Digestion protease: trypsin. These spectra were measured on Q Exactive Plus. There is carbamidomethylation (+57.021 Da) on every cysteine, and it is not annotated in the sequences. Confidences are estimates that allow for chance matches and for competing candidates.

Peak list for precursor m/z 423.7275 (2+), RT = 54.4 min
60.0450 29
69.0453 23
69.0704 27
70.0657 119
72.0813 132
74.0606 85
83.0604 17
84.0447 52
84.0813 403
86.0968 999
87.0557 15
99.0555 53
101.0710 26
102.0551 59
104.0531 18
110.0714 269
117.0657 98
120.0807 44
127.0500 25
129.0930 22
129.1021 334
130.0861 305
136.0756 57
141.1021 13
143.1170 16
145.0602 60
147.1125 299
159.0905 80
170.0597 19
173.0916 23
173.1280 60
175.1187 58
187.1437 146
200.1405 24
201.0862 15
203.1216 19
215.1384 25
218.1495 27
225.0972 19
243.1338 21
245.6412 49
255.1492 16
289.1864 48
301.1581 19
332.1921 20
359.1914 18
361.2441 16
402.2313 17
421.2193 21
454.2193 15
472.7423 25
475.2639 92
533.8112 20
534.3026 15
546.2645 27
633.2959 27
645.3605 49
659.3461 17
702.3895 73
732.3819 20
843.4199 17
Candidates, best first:
1. GSGGIWAAK - almost certain
Modified residues: none
Molecular formula: C38H59N11O11
Theoretical neutral mass: 845.4396 Da
Backbone bonds with an ion: 6 of 8
Precursor neutral mass: 845.440 Da
Stretches of unproven order: G1-S2, G4-I5
Labelled peaks: immonium S (60.0450); immonium K-NH3 (84.0813); immonium L/I (86.0968); a2 (117.0657); b2-H2O (127.0500); y1-H2O (129.1021); y1-NH3 (130.0861); b2 (145.0602); y1 (147.1125); immonium W (159.0905); y2-H2O (200.1405); y2 (218.1495); y3 (289.1864); y4 (475.2639); y6 (645.3605); y7 (702.3895)